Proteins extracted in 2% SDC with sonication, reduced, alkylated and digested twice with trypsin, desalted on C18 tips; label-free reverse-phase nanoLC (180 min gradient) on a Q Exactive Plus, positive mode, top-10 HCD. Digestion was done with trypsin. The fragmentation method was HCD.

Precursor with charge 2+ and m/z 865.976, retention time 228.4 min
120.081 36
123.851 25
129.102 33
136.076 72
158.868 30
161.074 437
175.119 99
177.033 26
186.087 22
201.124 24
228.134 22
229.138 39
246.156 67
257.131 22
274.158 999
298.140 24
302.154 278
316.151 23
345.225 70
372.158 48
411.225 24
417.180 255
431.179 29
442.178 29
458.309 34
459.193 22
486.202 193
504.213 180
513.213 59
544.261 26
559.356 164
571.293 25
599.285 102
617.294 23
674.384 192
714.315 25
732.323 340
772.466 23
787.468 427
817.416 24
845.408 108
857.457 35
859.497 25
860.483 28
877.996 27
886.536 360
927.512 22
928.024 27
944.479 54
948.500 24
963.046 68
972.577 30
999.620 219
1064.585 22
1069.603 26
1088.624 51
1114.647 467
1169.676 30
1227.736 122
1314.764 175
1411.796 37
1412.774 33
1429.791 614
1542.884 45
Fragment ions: [(274.158, "a(2)"), (1429.791, "y(13)"), (1114.647, "y(10)"), (161.074, "a(1)"), (787.468, "y(7)"), (886.536, "y(8)"), (732.323, "b(6)"), (302.154, "b(2)"), (417.180, "b(3)"), (999.620, "y(9)"), (486.202, "b(4)-H2O"), (674.384, "y(6)"), (504.213, "b(4)"), (1314.764, "y(12)"), (559.356, "y(5)"), (1227.736, "y(11)"), (845.408, "b(7)"), (599.285, "b(5)-H2O"), (175.119, "y(1)"), (345.225, "y(3)"), (246.156, "y(2)"), (944.479, "b(8)"), (1542.884, "y(14)"), (857.457, "prec-NH3 2+"), (458.309, "y(4)"), (1412.774, "y(13)-NH3"), (431.179, "DSLD internal"), (714.315, "b(6)-H2O"), (817.416, "a(7)"), (298.140, "IDS-H2O internal"), (201.124, "SL internal"), (316.151, "IDS internal"), (617.294, "b(5)")]
Possible peptides:
1. (cam)-MIDSLDLVIDTIVAR - 0.75
2. M(cam)IDSLDLVIDTIVAR - 0.15
Too few site-determining ions to place the modification firmly.
Neutral mass: 1729.937 Da